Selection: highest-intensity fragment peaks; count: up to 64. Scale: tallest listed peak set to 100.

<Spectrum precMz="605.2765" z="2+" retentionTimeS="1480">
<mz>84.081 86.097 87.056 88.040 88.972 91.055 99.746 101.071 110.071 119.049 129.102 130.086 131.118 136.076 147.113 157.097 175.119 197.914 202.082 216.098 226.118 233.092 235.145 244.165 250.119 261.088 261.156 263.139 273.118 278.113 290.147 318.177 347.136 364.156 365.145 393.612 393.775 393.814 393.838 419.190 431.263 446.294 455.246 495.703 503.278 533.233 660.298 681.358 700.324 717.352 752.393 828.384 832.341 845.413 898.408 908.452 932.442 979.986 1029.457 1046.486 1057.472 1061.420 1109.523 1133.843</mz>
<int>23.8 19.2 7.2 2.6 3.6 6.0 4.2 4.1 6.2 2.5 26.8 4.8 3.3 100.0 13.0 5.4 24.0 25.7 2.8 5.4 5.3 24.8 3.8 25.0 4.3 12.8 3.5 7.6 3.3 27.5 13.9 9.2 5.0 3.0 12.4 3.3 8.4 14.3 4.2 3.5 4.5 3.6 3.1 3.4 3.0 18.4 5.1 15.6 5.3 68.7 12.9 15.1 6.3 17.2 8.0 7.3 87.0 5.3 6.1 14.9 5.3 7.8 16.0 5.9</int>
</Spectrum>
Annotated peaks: 175.119 y1 | 290.147 y2 | 419.190 y3 | 533.233 y4 | 717.352 y6 | 845.413 y7 | 932.442 y8 | 1046.486 y9 | 278.113 b2 | 365.145 b3 | 273.118 y2-NH3 | 700.324 y6-NH3 | 828.384 y7-NH3 | 1029.457 y9-NH3 | 261.088 b2-NH3 | 347.136 b3-H2O | 660.298 b6-NH3 | 250.119 a2 | 202.082 int(NS) | 216.098 int(SQ) | 86.097 L/I immonium | 87.056 N immonium | 88.040 D immonium | 101.071 Q immonium | 136.076 Y immonium
Suggested sequence: YNSQLANEDR (99%)
Modifications: none; Chemical formula: C49H76N16O20; Intensity explained: 58%; Backbone bonds with an ion: 8 of 9; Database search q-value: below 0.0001; Order taken from the database: L5-A6

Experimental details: The material is from Schistosoma mansoni. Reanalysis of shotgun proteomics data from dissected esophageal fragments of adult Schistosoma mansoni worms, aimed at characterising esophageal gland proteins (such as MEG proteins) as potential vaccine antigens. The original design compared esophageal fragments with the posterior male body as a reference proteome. Sample details: material: esophageal fragment of adult worm; time: adult, 45 days after mouse infection. The digest was prepared with trypsin. The instrument was Q Exactive HF.